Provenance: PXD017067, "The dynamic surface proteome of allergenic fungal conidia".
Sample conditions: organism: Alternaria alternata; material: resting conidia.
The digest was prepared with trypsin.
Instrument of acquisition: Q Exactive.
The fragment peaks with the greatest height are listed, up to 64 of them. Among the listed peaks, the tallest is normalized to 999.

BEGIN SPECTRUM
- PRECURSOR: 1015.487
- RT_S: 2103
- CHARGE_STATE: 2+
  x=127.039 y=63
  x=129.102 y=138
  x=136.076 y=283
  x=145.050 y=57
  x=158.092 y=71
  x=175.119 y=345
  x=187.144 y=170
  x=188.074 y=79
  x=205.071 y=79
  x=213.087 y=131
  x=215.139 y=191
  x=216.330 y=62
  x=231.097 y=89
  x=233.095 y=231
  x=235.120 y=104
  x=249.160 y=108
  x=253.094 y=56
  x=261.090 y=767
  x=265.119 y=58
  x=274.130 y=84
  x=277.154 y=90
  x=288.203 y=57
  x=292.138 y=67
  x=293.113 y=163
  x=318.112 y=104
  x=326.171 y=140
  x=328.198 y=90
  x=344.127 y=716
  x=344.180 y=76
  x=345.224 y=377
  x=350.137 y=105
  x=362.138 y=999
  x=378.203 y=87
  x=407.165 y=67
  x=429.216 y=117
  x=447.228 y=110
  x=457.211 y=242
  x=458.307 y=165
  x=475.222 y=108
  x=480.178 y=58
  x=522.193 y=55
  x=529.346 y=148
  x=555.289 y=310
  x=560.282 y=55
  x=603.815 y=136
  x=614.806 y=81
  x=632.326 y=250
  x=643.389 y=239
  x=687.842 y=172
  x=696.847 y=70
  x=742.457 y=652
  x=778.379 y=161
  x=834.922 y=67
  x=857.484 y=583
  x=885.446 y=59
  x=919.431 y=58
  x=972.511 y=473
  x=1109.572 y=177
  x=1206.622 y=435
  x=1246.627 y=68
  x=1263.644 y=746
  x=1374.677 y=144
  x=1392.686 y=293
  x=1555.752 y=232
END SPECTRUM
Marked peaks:
- b3, 362.138
- b2, 261.090
- y12, 1263.644
- b3-H2O, 344.127
- y7, 742.457
- y8, 857.484
- y9, 972.511
- y11, 1206.622
- y3, 345.224
- y1, 175.119
- y10(2+), 555.289
- y13, 1392.686
- imm Y, 136.076
- y12(2+), 632.326
- b4-H2O, 457.211
- y6, 643.389
- y14, 1555.752
- a2, 233.095
- int. TL, 215.139
- y10, 1109.572
- y13-H2O(2+), 687.842
- int. TL-CO, 187.144
- y4, 458.307
- int. YE, 293.113
- y14(2+), 778.379
- y5, 529.346
- y13-H2O, 1374.677
- int. ETL-H2O, 326.171
- y11(2+), 603.815
- int. ET-H2O, 213.087
- a4, 447.228
- b4, 475.222
- int. LY-CO, 249.160
- int. YEG, 350.137
- int. PH, 235.120
- y3-NH3, 328.198
- int. LY, 277.154
- int. ET, 231.097
- int. TLY, 378.203
- int. ETL, 344.180
- y1-NH3, 158.092
- y13(2+), 696.847
- y12-NH3, 1246.627
- int. GPH, 292.138
- int. GPHD, 407.165
- y15(2+), 834.922
- y16(2+), 885.446
- int. YE-CO, 265.119
- b17-H2O(2+), 919.431
- y2, 288.203
- int. HD, 253.094
Candidate: METLYEGPHDDVNAIGIR
Confidence: secure, 99%
Runners-up: n/a
Formula: C87H136N24O30S | Theoretical neutral mass: 2028.9575 Da | Intensity explained: 92% | Bonds covered: 16 of 17 | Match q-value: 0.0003 | Protein match: Elongation factor 2 (AA0117_g10212, A0A177DKK1) | Position in protein: 353-370 | Neutral mass: 2028.959 Da | Stretches of unproven order: M1-E2